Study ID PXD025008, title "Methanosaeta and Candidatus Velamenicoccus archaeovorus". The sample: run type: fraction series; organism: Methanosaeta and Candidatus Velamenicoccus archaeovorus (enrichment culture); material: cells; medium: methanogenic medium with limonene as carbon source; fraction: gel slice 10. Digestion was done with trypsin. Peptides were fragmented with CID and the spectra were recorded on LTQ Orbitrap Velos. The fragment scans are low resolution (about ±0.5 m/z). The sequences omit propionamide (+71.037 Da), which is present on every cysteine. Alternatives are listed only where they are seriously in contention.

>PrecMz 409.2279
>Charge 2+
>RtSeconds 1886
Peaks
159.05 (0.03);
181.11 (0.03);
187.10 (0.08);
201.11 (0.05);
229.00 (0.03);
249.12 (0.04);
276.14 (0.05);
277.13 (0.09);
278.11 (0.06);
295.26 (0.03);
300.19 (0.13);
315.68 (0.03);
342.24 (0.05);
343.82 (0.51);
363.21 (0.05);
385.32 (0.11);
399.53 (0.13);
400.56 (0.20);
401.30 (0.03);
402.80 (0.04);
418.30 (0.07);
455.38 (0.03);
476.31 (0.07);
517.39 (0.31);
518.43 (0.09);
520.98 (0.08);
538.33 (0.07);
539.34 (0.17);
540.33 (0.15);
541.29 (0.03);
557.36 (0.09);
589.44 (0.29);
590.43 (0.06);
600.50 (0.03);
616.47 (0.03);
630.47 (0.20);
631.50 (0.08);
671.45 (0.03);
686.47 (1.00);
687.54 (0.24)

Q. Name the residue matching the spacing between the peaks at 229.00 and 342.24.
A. Difference 113.24, in line with leucine or isoleucine (L/I) (residue mass 113.08).

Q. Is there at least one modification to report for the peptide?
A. Negative.

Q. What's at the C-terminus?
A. Lysine, symbol K.

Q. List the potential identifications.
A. MPLLSEK 99%

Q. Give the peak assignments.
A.
201.11	a2
229.00	b2
276.14	y2
295.26	y5²⁺
342.24	b3
343.82	y6²⁺
363.21	y3
400.56	p-H2O²⁺
455.38	b4
476.31	y4
589.44	y5
590.43	y5 M+1
671.45	b6
686.47	y6
687.54	y6 M+1

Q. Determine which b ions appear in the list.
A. b2, b3, b4 and b6.

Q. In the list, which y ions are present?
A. y2, y3, y4, y5 and y6.

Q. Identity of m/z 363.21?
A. The ion y3 accounts for m/z 363.21: the last 3 residues (SEK), charge 1+.

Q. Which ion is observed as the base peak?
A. The peak at m/z 686.47 comes from y6, that is, the last 6 residues (PLLSEK), charge 1+.